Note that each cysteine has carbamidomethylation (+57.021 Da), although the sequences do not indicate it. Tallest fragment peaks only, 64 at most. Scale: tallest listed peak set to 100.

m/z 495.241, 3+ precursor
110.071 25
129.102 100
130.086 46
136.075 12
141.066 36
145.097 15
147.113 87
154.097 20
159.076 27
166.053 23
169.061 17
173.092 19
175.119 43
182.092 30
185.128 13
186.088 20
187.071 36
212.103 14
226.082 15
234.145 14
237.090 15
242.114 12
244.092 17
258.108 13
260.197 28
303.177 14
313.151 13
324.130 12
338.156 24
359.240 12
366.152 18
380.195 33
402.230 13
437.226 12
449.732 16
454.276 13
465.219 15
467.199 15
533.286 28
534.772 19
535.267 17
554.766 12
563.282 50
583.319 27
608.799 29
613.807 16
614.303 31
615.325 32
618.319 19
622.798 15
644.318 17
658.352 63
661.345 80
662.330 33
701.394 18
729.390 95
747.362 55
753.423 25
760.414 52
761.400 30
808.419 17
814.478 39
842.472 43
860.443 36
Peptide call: AN(+0.98)ATGGGGHVQMVQR [confident]
Elemental formula: C59H98N22O21S; Calculated mass: 1482.6998 Da; Share of listed intensity explained: 25%; Bond coverage: 9 of 14; From protein: Polyunsaturated fatty acid 5-lipoxygenase (ALOX5, P09917); Protein positions: 425-439; Taxon: Homo sapiens; Measured neutral mass: 1482.701 Da
Peak identities: {"661.345": "y5", "760.414": "y6", "563.282": "y11^2", "175.119": "y1", "187.071": "b2", "533.286": "y4", "159.076": "a2", "110.071": "imm. H", "534.772": "y10^2", "169.061": "b2-H2O", "644.318": "y5-NH3", "613.807": "y12^2", "303.177": "y2", "258.108": "b3", "554.766": "y11-NH3^2"}

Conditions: Derived from Homo sapiens. Sample details: clinical group: histologically normal; time: adult; material: B cells; extract: basic reversed-phase peptide fractionation; method: basic reversed-phase fractionation, LTQ Orbitrap Elite; fraction: 20. Protease: trypsin. Peptides were fragmented with HCD.